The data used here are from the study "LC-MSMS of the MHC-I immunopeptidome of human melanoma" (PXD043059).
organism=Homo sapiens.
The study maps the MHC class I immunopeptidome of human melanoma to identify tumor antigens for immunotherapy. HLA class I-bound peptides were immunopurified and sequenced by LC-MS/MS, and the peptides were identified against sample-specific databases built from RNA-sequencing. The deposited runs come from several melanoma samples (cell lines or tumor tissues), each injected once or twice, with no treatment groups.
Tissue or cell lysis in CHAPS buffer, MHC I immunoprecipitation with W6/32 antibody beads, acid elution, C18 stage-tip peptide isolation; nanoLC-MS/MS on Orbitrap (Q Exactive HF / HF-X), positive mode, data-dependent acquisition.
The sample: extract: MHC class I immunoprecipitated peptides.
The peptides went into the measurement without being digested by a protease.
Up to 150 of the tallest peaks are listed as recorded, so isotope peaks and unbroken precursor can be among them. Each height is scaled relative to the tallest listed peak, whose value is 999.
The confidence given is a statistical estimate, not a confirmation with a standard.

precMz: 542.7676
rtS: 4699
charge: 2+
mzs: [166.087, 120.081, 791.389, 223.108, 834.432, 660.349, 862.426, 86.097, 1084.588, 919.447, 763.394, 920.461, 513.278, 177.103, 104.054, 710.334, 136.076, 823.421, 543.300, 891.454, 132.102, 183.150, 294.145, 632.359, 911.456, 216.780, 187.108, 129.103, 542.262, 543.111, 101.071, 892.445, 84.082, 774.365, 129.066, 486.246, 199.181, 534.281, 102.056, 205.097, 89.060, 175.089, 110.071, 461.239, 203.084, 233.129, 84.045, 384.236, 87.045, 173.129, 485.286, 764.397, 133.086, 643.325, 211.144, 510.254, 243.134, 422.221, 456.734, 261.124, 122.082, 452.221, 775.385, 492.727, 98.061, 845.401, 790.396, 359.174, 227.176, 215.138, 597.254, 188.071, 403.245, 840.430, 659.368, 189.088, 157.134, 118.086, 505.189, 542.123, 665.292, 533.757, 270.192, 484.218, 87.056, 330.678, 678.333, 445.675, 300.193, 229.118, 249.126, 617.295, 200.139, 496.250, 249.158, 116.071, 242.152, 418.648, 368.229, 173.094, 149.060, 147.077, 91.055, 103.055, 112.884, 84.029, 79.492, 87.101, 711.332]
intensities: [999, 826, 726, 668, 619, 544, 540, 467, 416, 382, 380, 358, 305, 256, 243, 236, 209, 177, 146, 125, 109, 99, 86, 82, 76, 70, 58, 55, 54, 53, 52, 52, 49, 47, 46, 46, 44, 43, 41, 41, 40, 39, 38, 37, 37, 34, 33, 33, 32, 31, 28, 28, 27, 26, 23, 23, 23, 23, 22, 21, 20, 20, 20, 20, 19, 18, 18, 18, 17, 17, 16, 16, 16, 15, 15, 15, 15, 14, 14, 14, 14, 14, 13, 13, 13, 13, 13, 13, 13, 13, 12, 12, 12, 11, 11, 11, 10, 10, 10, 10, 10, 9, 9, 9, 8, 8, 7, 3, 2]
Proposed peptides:
1. RLNEFMAGF, very strong
Elemental formula: C49H73N13O13S | Monoisotopic mass: 1083.5172 Da | Explained intensity: 67% | Backbone bonds with an ion: 7 of 8 | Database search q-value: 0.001 | Measured neutral mass: 1083.521 Da
Fragment assignments: 84.045 imm(E-H2O), 86.097 imm(L/I), 87.056 imm(N), 87.101 imm(L/I) M+1, 101.071 internal-AG-CO, 102.056 imm(E), 104.054 imm(M), 120.081 imm(F), 129.066 internal-AG, 166.087 y1, 175.089 internal-MA-CO, 203.084 internal-MA, 205.097 y2-H2O, 223.108 y2, 270.192 b2, 294.145 y3, 330.678 b5^2, 384.236 b3, 485.286 a4, 496.250 b4-NH3, 513.278 b4, 533.757 prec-H2O^2, 643.325 b5-NH3, 660.349 b5, 763.394 a6, 764.397 a6 M+1, 774.365 b6-NH3, 791.389 b6, 834.432 a7, 845.401 b7-NH3, 862.426 b7, 891.454 a8, 919.447 b8